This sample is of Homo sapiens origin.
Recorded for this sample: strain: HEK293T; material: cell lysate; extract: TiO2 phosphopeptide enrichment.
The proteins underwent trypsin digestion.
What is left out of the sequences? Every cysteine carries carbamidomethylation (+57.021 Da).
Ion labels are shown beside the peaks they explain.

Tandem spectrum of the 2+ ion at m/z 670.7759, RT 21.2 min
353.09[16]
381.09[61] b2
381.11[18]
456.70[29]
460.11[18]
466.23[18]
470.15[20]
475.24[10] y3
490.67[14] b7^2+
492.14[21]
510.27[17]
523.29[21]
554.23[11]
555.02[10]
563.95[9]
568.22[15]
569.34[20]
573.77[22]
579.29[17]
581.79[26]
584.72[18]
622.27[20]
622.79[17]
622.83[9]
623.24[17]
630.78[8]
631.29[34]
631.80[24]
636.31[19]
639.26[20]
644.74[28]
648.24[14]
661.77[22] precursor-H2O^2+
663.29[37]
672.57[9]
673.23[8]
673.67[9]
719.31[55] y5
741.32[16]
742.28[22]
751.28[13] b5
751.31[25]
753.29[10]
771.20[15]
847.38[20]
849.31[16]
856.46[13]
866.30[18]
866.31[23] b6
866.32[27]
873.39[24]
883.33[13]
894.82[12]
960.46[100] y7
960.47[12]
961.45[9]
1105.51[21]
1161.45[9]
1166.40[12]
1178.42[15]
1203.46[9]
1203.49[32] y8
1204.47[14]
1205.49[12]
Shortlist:
  HY[+79.9663]IQEDNWR, probability 99%
Modifications: phosphorylation on Y2 | Precursor mass error: +1.9 ppm | Cleavages seen: 6 of 8 | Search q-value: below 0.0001 | Protein's organism: Homo sapiens | Neutral mass: 1339.537 Da